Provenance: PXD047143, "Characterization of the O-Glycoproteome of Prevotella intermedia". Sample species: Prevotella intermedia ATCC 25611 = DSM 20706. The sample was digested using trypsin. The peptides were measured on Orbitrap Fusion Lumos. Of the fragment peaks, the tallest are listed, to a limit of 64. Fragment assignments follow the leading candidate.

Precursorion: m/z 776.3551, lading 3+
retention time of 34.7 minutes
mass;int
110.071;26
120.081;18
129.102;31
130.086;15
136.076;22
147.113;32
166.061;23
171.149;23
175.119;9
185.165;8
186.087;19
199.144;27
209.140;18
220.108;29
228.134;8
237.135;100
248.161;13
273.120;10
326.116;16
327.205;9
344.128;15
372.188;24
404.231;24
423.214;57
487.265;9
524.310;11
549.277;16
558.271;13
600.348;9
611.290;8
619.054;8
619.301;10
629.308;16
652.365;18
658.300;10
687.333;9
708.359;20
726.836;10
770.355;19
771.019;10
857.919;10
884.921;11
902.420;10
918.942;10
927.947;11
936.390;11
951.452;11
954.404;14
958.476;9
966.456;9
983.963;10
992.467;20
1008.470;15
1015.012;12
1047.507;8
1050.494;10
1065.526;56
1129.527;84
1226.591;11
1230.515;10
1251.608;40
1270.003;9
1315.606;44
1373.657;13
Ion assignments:
  147.11 y1
  248.16 y2
  524.31 y4
  652.37 y6
  549.28 y10^2
  1226.59 y11
  1373.66 y12
  687.33 y12^2
  927.95 y17^2
  992.47 y18^2
  344.13 b3
  954.40 b9
  1230.52 b11
  129.10 y1-H2O
  130.09 y1-NH3
  918.94 y17-H2O^2
  983.96 y18-NH3^2
  326.12 b3-H2O
  936.39 b9-H2O
  770.36 prec-H2O^3
  372.19 int DKGA
  110.07 immonium H
  120.08 immonium F
  136.08 immonium Y
Leading candidate: C(pyrocam)TVESGHTVFESDDKGALYTK, uncertain, 40%; other, uncertain, 60%